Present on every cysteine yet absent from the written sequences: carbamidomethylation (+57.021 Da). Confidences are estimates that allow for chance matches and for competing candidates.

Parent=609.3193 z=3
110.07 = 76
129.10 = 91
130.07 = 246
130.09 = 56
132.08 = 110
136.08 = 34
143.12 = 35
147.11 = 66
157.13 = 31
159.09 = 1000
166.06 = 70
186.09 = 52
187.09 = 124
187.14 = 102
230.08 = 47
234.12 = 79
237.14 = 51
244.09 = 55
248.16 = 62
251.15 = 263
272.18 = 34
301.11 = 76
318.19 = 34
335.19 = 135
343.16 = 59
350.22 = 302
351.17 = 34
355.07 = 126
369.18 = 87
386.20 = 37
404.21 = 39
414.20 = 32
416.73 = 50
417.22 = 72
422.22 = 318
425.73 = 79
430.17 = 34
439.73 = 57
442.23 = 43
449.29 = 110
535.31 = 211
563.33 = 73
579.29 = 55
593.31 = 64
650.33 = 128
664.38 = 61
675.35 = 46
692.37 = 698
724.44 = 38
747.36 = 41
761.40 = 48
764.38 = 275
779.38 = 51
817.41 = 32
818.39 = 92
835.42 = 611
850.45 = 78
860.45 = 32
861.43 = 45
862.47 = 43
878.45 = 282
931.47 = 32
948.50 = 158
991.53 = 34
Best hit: IHVVNEWIANDISSTK 99%
Modifications: none
Molecular formula: C81H128N22O26
Monoisotopic mass: 1824.9370 Da
Precursor error: -0.5 ppm
Explained intensity: 77%
Backbone bonds with an ion: 14 of 15
From protein: Nicotinamide/nicotinic acid mononucleotide adenylyltransferase 1 (NMNAT1, Q9HAN9)
Taxon: Homo sapiens
Order not shown by the fragments: I1-H2
Peak annotations: {"imm H": 110.07, "y1-H2O": 129.10, "y1-NH3": 130.09, "y1": 147.11, "y3-H2O 2+": 159.09, "AN internal": 186.09, "ND internal": 230.08, "NE internal": 244.09, "y2": 248.16, "b2": 251.15, "AND internal": 301.11, "y3": 335.19, "VNE internal": 343.16, "b3": 350.22, "y4-H2O": 404.21, "IAND internal": 414.20, "y4": 422.22, "NEW internal": 430.17, "b7 2+": 439.73, "VVNE internal": 442.23, "b4": 449.29, "y5": 535.31, "b5": 563.33, "y6": 650.33, "a6": 664.38, "b6-NH3": 675.35, "b6": 692.37, "y7-NH3": 747.36, "y7": 764.38, "y8-H2O": 817.41, "y8-NH3": 818.39, "y8": 835.42, "a7": 850.45, "b7-H2O": 860.45, "b7-NH3": 861.43, "b7": 878.45, "y9-NH3": 931.47, "y9": 948.50, "b8": 991.53}

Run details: Sample from Homo sapiens. Fragmentation was carried out by HCD.